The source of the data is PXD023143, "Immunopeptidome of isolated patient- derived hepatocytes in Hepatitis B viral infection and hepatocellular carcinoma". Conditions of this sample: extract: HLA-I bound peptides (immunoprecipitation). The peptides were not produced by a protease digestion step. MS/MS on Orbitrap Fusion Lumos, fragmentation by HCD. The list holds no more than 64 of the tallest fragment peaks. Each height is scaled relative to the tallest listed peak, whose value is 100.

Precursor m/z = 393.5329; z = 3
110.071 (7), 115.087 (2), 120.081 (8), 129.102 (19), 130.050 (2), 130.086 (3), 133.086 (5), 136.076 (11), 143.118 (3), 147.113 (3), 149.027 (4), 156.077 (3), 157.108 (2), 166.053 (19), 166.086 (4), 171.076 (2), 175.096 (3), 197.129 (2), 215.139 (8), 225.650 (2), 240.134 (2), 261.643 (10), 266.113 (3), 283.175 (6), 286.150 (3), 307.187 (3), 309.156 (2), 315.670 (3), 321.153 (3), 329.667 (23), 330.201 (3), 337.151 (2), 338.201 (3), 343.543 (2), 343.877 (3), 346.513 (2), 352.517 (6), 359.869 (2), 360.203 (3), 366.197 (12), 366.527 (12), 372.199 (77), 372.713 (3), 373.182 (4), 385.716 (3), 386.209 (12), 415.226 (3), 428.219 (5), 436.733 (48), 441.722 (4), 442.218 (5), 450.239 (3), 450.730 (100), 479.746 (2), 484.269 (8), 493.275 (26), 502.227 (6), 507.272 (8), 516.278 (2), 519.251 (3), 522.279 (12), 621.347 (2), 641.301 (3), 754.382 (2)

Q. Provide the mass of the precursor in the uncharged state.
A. Evaluating 3 × (m/z − 1.00728) gives 1177.577 Da.

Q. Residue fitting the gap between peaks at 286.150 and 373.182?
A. Gap 87.032: serine (S), residue mass 87.032.

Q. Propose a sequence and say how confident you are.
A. RESERLELM(+15.99), high, 99%

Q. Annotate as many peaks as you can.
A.
450.73,b(7) 2+
372.20,precursor-CH4SO 3+
329.67,b(5) 2+
166.05,y(1)
386.21,b(6) 2+
507.27,b(8) 2+
215.14,y(2)-CH4SO
502.23,b(4)
442.22,b(7)-NH3 2+
373.18,b(3)
441.72,b(7)-H2O 2+
286.15,b(2)
641.30,b(5)-NH3
321.15,b(5)-NH3 2+
754.38,b(6)-NH3

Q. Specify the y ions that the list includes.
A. y1.